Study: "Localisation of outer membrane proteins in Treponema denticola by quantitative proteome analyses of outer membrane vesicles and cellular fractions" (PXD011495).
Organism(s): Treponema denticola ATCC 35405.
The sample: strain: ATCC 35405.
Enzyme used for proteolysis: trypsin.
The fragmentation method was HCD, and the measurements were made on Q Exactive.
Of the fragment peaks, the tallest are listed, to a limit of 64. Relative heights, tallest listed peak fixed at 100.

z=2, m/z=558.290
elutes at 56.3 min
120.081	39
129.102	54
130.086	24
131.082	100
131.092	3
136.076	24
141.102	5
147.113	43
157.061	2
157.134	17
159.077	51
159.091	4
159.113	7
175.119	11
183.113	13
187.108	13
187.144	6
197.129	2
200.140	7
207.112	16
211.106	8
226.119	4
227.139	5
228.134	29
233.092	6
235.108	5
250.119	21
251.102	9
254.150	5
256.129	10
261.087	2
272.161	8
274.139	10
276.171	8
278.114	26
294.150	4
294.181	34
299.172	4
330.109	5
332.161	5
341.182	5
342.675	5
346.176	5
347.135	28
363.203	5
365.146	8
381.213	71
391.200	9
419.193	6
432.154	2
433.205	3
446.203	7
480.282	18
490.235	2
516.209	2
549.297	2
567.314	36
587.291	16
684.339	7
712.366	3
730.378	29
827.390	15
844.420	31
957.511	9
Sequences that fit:
1) SALNYSVSFK: 0.99
PTMs: none
Formula: C51H78N12O16
Calculated monoisotopic mass: 1114.5659 Da
Matched intensity: 84%
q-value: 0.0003
Protein: Lipoprotein (TDE_0139, Q73RF0)
Protein's organism: Treponema denticola
Measured neutral mass: 1114.565 Da
Order taken from the database: S1-A2
Assigned peaks: Imm-F 120.08; y1-H2O 129.10; y1-NH3 130.09; a2 131.08; y1-NH3 isotope 131.09; Imm-Y 136.08; y1 147.11; b2 159.08; internal SV-CO 159.11; internal SV 187.11; internal LN-CO 200.14; internal SF-CO 207.11; internal LN 228.13; internal YS-H2O 233.09; internal SF 235.11; internal NY-CO 250.12; internal YS 251.10; b3-H2O 254.15; internal SVS-H2O 256.13; b3 272.16; internal SVS 274.14; y2-H2O 276.17; internal NY 278.11; y2 294.18; internal ALN 299.17; internal NYS-H2O 347.14; y3-H2O 363.20; internal NYS 365.15; y3 381.21; internal LNY 391.20; y4 480.28; y5 567.31; y6-H2O 712.37; y6 730.38; y7-NH3 827.39; y7 844.42; y8 957.51